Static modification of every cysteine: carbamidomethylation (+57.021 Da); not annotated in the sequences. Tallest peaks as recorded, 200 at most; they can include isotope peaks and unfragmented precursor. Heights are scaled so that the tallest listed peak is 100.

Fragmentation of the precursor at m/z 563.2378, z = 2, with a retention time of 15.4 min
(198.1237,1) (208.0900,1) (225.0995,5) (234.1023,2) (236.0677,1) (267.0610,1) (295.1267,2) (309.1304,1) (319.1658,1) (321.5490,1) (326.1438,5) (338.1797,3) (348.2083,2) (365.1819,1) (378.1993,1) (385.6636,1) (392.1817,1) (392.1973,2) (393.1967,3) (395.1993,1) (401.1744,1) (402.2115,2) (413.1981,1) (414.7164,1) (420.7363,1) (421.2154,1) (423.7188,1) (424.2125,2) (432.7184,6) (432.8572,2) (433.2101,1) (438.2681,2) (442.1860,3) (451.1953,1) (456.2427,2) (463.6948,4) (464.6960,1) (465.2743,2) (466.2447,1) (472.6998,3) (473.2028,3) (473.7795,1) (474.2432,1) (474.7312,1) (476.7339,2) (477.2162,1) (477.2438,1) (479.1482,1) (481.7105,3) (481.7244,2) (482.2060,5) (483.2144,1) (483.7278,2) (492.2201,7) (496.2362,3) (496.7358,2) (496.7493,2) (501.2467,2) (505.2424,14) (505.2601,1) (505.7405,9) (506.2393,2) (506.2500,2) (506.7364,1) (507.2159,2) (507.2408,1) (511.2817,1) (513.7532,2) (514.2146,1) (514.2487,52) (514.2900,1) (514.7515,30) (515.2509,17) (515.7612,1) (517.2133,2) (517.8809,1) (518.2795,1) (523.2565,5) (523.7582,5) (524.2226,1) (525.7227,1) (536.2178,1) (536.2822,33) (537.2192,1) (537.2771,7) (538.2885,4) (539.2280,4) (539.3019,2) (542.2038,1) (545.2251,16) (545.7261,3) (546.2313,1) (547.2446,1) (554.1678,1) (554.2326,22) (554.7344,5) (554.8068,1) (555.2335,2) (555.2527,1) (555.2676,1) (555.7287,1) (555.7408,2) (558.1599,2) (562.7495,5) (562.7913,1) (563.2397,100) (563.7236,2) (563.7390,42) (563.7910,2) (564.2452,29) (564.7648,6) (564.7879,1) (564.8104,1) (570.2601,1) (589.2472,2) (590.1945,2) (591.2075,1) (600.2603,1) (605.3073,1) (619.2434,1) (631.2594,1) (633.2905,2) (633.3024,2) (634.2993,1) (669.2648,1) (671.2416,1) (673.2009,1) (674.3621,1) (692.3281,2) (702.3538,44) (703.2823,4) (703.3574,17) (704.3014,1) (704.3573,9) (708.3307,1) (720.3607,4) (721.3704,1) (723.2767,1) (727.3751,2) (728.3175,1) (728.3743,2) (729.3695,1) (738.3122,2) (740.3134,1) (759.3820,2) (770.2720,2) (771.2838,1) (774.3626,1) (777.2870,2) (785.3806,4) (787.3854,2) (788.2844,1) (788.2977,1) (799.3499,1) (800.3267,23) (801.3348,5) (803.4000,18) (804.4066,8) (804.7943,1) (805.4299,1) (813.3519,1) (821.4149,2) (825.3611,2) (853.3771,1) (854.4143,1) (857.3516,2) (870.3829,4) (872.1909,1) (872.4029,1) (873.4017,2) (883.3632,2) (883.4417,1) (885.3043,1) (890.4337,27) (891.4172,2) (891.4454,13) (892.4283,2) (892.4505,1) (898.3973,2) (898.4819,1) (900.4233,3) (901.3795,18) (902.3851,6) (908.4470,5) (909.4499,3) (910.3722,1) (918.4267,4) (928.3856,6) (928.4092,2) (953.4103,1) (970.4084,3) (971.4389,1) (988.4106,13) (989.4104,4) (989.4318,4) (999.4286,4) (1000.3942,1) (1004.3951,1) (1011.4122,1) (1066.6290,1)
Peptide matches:
#1 HSTPS[+79.9663]PTRY (99%)
Modifications: phosphorylation on S5 | Explained intensity: 63% | Taxon: Homo sapiens | Peptide ends: one end was not made by the enzyme | Order not fixed by the main ion series: P6-T7
Fragment matches:
| m/z | ion |
|---|---|
| 338.1797 | y2 |
| 536.2822 | y4 |
| 703.2823 | y5 |
| 800.3267 | y6 |
| 901.3795 | y7 |
| 451.1953 | y7(2+) |
| 988.4106 | y8 |
| 225.0995 | b2 |
| 326.1438 | b3 |
| 590.1945 | b5 |
| 788.2977 | b7 |
| 472.6998 | b8(2+) |
| 421.2154 | y3-H2O |
| 518.2795 | y4-H2O |
| 605.3073 | y5-H3PO4 |
| 702.3538 | y6-H3PO4 |
| 803.4000 | y7-H3PO4 |
| 883.3632 | y7-H2O |
| 402.2115 | y7-H3PO4(2+) |
| 442.1860 | y7-H2O(2+) |
| 890.4337 | y8-H3PO4 |
| 970.4084 | y8-H2O |
| 492.2201 | b5-H3PO4 |
| 770.2720 | b7-H2O |
| 423.7188 | b8-H3PO4(2+) |
| 463.6948 | b8-H2O(2+) |
| 514.2487 | prec-H3PO4(2+) |
| 554.2326 | prec-H2O(2+) |
| 563.2397 | prec(2+) |
| 473.2028 | b8(2+) iso1 |
| 514.7515 | prec-H3PO4(2+) iso1 |
| 515.2509 | prec-H3PO4(2+) iso2 |
| 554.7344 | prec-H2O(2+) iso1 |
| 555.2335 | prec-H2O(2+) iso2 |
| 563.7390 | prec(2+) iso1 |
| 564.2452 | prec(2+) iso2 |
| 703.3574 | y6-H3PO4 iso1 |
| 704.3573 | y6-H3PO4 iso2 |
| 801.3348 | y6 iso1 |
| 804.4066 | y7-H3PO4 iso1 |
| 902.3851 | y7 iso1 |
| 989.4104 | y8 iso1 |

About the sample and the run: organism=Homo sapiens. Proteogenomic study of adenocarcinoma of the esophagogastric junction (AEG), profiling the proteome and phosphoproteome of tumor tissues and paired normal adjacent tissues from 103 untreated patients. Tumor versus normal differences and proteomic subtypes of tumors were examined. Enzyme used for proteolysis: trypsin. The instrument used was autoflex.